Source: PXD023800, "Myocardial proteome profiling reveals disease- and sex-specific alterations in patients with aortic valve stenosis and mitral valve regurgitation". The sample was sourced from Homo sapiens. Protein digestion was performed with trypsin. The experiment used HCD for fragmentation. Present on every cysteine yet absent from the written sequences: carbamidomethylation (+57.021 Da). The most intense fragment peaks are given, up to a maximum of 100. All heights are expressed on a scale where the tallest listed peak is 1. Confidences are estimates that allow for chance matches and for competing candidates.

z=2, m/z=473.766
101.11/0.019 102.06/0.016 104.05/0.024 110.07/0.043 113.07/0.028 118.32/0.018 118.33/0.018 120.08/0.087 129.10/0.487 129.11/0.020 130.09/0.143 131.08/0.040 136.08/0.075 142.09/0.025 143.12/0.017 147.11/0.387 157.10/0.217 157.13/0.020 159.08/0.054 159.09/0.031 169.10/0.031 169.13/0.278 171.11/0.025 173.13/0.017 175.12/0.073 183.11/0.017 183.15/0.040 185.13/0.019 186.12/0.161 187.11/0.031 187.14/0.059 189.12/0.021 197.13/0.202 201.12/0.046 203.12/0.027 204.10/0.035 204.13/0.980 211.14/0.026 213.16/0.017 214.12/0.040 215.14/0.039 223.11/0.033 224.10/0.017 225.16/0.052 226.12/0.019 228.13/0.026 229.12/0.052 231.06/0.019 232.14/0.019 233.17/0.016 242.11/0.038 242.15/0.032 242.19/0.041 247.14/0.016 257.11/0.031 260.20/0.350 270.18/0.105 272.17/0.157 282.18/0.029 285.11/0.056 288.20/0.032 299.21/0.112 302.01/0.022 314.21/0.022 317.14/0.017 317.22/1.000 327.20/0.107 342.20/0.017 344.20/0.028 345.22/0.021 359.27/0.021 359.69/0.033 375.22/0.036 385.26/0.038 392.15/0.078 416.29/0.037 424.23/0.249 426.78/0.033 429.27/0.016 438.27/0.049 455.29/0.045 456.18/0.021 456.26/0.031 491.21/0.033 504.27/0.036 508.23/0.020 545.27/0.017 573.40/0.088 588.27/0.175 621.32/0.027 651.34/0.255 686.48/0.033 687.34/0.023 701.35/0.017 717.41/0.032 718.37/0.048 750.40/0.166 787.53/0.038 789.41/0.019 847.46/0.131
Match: VPVFEDIK
Confidence in the match: near certain
Elemental formula: C45H71N9O13 | Theoretical neutral mass: 945.5171 Da | Cleavages seen: 7 of 7 | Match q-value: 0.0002 | Neutral mass: 945.517 Da | Order not shown by the fragments: none
Explained peaks:
  147.11 y1
  260.20 y2
  375.22 y3
  504.27 y4
  651.34 y5
  750.40 y6
  847.46 y7
  424.23 y7^2
  197.13 b2
  687.34 b6
  129.10 y1-H2O
  130.09 y1-NH3
  242.19 y2-H2O
  169.13 a2
  344.20 internal-PVF
  392.15 internal-FED
  491.21 internal-VFED
  588.27 internal-PVFED
  701.35 internal-PVFEDI
  101.11 imm K
  102.06 imm E
  120.08 imm F